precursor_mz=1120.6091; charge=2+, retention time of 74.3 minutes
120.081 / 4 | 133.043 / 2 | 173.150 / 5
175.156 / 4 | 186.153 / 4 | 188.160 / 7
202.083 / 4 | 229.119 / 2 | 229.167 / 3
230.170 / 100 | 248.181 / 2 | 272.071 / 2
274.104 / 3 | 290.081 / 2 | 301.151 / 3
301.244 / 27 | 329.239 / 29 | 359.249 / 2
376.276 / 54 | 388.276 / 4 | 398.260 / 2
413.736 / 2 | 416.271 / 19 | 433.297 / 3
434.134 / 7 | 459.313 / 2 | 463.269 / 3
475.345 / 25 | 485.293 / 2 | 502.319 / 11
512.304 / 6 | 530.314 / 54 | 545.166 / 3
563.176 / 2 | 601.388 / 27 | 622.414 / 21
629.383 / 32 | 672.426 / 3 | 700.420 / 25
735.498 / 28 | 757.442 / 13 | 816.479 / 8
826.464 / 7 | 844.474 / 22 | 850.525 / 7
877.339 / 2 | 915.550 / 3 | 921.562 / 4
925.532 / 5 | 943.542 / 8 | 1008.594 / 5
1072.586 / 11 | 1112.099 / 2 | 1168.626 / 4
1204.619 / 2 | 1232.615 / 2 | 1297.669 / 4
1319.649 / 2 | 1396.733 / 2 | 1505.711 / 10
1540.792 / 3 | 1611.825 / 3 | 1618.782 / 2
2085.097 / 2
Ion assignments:
  376.276 y1 +K[+229.1629]
  475.345 y2 +V
  622.414 y3 +F
  735.498 y4 +L
  850.525 y5 +D
  921.562 y6 +A
  1008.594 y7 +S
  1168.626 y8 +C[+57.0215]
  1297.669 y9 +E
  1396.733 y10 +V
  1540.792 y12 +GS
  1611.825 y13 +A
  329.239 b1 +[+229.1629]-V
  416.271 b2 +S
  530.314 b3 +N
  629.383 b4 +V
  700.420 b5 +A
  757.442 b6 +G
  844.474 b7 +S
  943.542 b8 +V
  1072.586 b9 +E
  1232.615 b10 +C[+57.0215]
  1319.649 b11 +S
  1505.711 b13 +AD
  359.249 y1-17
  398.260 b2-18
  512.304 b3-18
  826.464 b7-18
  925.532 b8-18
  301.244 a1
  388.276 a2
  502.319 a3
  601.388 a4
  672.426 a5
  816.479 a7
  915.550 a8
  1204.619 a10
  1112.099 p-17^2
  202.083 internal-SN
  229.119 internal-VE
  272.071 internal-EC[+57.0215]-18
  274.104 internal-SAD
  290.081 internal-EC[+57.0215]
  301.151 internal-SNV
  434.134 internal-C[+57.0215]SAD
  120.081 immonium F
  133.043 immonium C(cam)
  230.170 cleaved tag
Proposed sequence: [+229.1629]-VSNVAGSVEC[+57.0215]SADLFVK[+229.1629] - 99%
Chemical formula: C92[13C]8H164N22[15N]2O31S; Bond coverage: 16 of 16; Source protein: Titin (Ttn, A2ASS6); Residues: 5168-5184; Taxon: Mus musculus

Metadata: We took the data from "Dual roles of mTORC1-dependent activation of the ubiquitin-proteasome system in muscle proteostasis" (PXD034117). Species sampled: Mus musculus. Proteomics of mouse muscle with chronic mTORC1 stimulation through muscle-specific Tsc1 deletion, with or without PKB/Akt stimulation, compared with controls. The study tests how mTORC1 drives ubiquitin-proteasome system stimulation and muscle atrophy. Sample conditions: material: skeletal muscle. Digestion of the proteins employed trypsin. These spectra were measured on Q Exactive HF.